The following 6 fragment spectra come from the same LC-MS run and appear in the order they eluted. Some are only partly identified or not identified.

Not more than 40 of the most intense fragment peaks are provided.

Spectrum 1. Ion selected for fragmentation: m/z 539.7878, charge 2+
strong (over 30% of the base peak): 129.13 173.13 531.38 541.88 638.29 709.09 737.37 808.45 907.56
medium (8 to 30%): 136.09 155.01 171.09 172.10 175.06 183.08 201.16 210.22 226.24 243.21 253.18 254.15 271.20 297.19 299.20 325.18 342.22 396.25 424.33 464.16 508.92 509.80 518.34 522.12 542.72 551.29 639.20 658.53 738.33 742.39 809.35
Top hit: [+43.0058]-KVAVSSTMGR, 90%
Peak identities: y6 638.29 | y8 808.45 | y7 737.37 | y9 907.56 | y5 551.29 | b3-NH3 325.18 | b2 271.20 | a2 243.21 | y6 isotope 639.20 | y1 175.06 | b3 342.22 | y8 isotope 809.35 | y4 464.16 | b1 172.10 | b4-NH3 or b8++ 424.33 | b2-H2O 253.18 | y7 isotope 738.33

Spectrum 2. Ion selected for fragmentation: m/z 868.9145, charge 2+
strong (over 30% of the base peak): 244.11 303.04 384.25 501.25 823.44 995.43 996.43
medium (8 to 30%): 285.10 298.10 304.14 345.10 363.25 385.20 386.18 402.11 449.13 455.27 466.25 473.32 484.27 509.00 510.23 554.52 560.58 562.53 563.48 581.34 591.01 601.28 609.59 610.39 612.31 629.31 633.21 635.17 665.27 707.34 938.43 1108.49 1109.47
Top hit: NETGVQIGN[+0.9840]GNAAFSTR, 98%
Peak identities: y10 995.43 | b2 244.11 | y10 isotope 996.43 | y8 823.44 | b5 501.25 | b4-H2O 384.25 | y11 1108.49 | y9 938.43 | a5 473.32 | y4 510.23 | b6 629.31 | b5-NH3 484.27 | y5 581.34 | b4 402.11 | y3 363.25 | b3 345.10 | a6 601.28 | y11 isotope 1109.47 | b6-NH3 612.31

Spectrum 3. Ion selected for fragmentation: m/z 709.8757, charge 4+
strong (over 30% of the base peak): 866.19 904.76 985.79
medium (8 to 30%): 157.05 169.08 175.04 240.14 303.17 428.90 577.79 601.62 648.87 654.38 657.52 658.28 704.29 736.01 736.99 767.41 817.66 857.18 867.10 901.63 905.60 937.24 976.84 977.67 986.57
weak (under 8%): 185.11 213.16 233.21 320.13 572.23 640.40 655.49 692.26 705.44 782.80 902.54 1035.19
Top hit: ALGAELVLVPAAPYSSPC[+57.0215]HFVHTSRR isolated at M+1, 99%
Peak identities: y14++ 866.19 | y17++ 985.79 | y14+++ 577.79 | y12++ 736.01 | y15++ 901.63 | y17+++ 657.52 | y13++ 817.66 | b7 654.38 | y15+++ or b13++ 601.62 | y16++ 937.24 | b8 767.41 | y1 175.04 | y10++ 648.87 | y18++ 1035.19 | y11++ 692.26 | b2 185.11

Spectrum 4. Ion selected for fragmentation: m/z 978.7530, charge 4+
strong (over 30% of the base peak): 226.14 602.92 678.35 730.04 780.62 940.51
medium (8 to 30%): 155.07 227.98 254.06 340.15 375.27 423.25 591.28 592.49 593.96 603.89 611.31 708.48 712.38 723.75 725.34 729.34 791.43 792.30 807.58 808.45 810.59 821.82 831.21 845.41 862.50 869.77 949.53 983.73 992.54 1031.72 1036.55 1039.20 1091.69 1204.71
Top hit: KVFPN[+0.9840]GAGGYVQPEITAPQTQAQAPGVPASSALSDLTSR, 70%
Peak identities: y12++ 602.92 | y6 678.35 | y12 1204.71 | b10 992.54 | y9 949.53 | y8 862.50 | y5 591.28 | y22++ or b11 1091.69 | y7 791.43 | b3 375.27 | y8-NH3 845.41 | y10 1036.55

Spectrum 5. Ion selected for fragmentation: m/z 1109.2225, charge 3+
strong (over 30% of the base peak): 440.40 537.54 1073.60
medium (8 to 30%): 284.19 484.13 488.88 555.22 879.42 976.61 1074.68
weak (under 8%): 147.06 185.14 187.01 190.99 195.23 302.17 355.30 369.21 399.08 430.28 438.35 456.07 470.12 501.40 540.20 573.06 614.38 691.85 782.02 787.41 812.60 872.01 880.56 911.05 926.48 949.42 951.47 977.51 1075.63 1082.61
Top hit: MVALGDPELGEAAGSALDPADAEAPPPPAIAPSAR isolated at M+1, 90%
Peak identities: y11++ 537.54 | y9++ 440.40 | y11 1073.60 | y10++ 488.88 | b3-H2O 284.19 | y11 isotope 1074.68 | y10 976.61 | y5-NH3 484.13 | y9 879.42 | y4 430.28 | y18++ 872.01 | b3 302.17 | y5 501.40 | y6 614.38 | b9 926.48 | y10 isotope 977.51

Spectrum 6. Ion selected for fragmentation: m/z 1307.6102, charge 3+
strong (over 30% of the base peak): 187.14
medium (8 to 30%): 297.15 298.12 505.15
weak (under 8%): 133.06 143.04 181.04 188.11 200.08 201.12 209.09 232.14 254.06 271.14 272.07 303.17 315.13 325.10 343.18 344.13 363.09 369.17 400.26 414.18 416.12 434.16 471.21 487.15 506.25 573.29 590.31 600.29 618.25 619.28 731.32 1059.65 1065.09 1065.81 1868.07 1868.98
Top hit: not identified

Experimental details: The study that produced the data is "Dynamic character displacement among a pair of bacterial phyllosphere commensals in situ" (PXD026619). The study covers Rhizobium sp. Leaf68 and Sphingomonas sp. Leaf257. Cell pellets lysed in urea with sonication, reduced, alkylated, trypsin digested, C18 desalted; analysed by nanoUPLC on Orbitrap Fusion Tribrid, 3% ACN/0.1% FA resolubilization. The protease used was trypsin. The spectra come from Orbitrap Fusion, and fragmentation was by HCD. Fragment m/z values are accurate only to about 0.5.